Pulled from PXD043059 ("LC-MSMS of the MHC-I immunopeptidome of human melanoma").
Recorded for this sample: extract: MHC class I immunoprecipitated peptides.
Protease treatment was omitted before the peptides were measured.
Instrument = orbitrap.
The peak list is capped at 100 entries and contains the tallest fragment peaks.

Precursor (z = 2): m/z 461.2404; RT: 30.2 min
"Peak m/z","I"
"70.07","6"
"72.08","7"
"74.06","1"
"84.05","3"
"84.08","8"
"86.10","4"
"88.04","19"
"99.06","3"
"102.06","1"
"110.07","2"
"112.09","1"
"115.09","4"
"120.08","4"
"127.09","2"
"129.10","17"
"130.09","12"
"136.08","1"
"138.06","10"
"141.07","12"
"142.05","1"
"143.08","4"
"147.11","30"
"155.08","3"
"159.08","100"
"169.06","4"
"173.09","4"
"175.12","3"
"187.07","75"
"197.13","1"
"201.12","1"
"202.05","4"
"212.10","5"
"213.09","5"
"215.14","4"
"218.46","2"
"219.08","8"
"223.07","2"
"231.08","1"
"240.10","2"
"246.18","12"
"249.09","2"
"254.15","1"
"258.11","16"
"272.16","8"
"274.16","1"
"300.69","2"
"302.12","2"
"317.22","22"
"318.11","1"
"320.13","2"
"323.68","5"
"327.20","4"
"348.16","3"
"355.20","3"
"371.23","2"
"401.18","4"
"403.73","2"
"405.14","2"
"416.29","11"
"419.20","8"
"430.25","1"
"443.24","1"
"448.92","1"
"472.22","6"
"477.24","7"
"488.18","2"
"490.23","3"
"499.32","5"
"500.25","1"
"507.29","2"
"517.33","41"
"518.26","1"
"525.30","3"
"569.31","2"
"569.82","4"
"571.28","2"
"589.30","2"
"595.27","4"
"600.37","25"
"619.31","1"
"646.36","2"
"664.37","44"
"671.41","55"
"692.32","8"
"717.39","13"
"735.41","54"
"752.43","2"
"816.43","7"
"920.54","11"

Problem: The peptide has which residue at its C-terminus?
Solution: That is lysine (K).

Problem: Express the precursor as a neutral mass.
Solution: Multiplying (m/z − 1.00728) by 2 gives a neutral mass of 920.466 Da.

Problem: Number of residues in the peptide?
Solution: Residues: 9.

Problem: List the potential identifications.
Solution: DAAM[+15.9949]TVAVK (99%)

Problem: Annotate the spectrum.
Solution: immonium V = 72.08; immonium T = 74.06; immonium K-NH3 = 84.08; a(1) = 88.04; int AA-CO = 115.09; y(1)-H2O = 129.10; y(1)-NH3 = 130.09; int AA = 143.08; y(1) = 147.11; a(2) = 159.08; b(2)-H2O = 169.06; b(2) = 187.07; int TV = 201.12; int AM[+15.9949] = 219.08; b(3)-H2O = 240.10; y(2) = 246.18; int M[+15.9949]T = 249.09; int TVA-H2O = 254.15; b(3) = 258.11; int TVA = 272.16; int AM[+15.9949]T-H2O = 302.12; y(3) = 317.22; int AM[+15.9949]T = 320.13; y(6)-H2O++ = 323.68; int M[+15.9949]TV = 348.16; int TVAV = 371.23; y(8)++ = 403.73; b(4) = 405.14; y(4) = 416.29; int AM[+15.9949]TV = 419.20; b(5)-H2O = 488.18; y(5)-H2O = 499.32; y(5) = 517.33; y(6)-CH4SO = 600.37; y(6)-H2O = 646.36; y(6) = 664.37; y(7)-CH4SO = 671.41; y(7)-H2O = 717.39; y(7) = 735.41

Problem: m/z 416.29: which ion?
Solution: The identity of the m/z 416.29 peak is y(4): the last 4 residues (VAVK), charge 1+.

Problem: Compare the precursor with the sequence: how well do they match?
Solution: The calculated value is m/z 461.2391, and the resulting error is +2.7 ppm.